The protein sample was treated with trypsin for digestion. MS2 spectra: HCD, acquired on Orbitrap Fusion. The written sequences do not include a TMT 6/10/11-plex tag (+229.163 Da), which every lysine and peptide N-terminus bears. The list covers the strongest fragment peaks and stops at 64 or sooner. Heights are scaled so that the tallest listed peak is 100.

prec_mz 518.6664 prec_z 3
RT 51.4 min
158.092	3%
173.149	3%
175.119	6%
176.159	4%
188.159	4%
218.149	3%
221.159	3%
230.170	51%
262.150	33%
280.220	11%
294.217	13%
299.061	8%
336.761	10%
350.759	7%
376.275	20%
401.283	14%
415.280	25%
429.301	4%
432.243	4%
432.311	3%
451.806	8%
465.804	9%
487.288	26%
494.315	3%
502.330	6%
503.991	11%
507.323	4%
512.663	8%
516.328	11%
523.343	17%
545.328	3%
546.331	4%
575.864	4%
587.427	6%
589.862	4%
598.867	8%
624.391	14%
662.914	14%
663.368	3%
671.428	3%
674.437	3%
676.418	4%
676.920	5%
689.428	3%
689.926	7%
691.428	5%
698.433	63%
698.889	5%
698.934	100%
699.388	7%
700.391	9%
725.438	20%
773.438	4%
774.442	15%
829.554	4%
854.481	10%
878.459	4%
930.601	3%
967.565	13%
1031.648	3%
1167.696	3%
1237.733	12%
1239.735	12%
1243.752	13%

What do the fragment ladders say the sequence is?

The precursor at m/z 518.6664, charge 3+, has a neutral mass of 1552.977 Da.

Starting from water plus a proton (19.018), the y series reads from the C-terminus:
y1 376.275: +357.257 = K(+229.16)
y2 523.343: +147.068 = F
y3 624.391: +101.048 = T
y4 725.438: +101.047 = T
y5 854.481: +129.043 = E
y6 967.565: +113.084 = L/I
Taking the last y ion from MH+ leaves 586.42 = K(+229.16) with the terminal +229.16

The b series is read from the N-terminus and starts from a proton (1.007):
b1 587.427: +586.420 = K(+229.16) with the terminal +229.16
b3 829.554: +242.127 = a gap that could be E + L/I
b4 930.601: +101.047 = T
b5 1031.648: +101.047 = T
What remains between the final b ion and the whole peptide (MH+, less water)? 504.33 = a gap that could be F + K(+229.16)

Matched peptide: KLETTFK. Calculated mass: 1552.980 Da. The ladders do not distinguish L from I.

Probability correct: 0.99
Assigned peaks:
* 230.170 = whole tag
* 294.217 = b1++
* 350.759 = b2++
* 376.275 = y1+
* 415.280 = b3++
* 465.804 = b4++
* 507.323 = b5-H2O++
* 512.663 = precursor-H2O+++
* 516.328 = b5++
* 523.343 = y2+
* 587.427 = b1+
* 589.862 = b6++
* 624.391 = y3+
* 725.438 = y4+
* 829.554 = b3+
* 854.481 = y5+
* 930.601 = b4+
* 967.565 = y6+
* 1031.648 = b5+